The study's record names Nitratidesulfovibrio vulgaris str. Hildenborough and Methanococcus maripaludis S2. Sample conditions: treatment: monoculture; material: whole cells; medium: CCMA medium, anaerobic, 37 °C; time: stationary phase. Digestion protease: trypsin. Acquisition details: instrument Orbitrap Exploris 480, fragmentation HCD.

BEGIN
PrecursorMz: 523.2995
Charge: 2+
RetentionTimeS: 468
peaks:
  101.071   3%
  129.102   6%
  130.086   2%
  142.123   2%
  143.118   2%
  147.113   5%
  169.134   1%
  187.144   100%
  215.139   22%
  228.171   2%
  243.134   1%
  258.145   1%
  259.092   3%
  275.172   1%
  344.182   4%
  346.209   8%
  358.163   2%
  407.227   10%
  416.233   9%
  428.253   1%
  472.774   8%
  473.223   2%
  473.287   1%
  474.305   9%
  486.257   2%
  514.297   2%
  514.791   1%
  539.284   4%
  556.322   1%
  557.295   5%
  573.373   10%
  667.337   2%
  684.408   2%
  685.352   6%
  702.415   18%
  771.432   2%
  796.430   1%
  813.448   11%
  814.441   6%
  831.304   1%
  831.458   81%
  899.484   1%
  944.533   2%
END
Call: TIEEVKAQK (0.99)
Mods: none
Elemental formula: C45H80N12O16
Intensity explained: 91%
Cleavages seen: 8 of 8
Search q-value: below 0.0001
Species: Methanococcus maripaludis
Neutral mass: 1044.584 Da
Residues the ladder does not order: none
Fragment assignments:
- 101.07: immonium Q
- 129.10: y1-H2O
- 130.09: y1-NH3
- 147.11: y1
- 187.14: a2
- 215.14: b2
- 228.17: internal VK
- 243.13: internal IE
- 258.15: y2-NH3
- 259.09: internal EE
- 275.17: y2
- 344.18: b3
- 346.21: y3
- 358.16: internal EEV
- 407.23: y7-H2O++
- 416.23: y7++
- 428.25: internal EVKA
- 472.77: y8++
- 473.22: b4
- 474.31: y4
- 486.26: internal EEVK
- 514.30: precursor-H2O++
- 514.79: precursor-NH3++
- 573.37: y5
- 684.41: y6-H2O
- 702.42: y6
- 771.43: b7
- 813.45: y7-H2O
- 831.46: y7
- 899.48: b8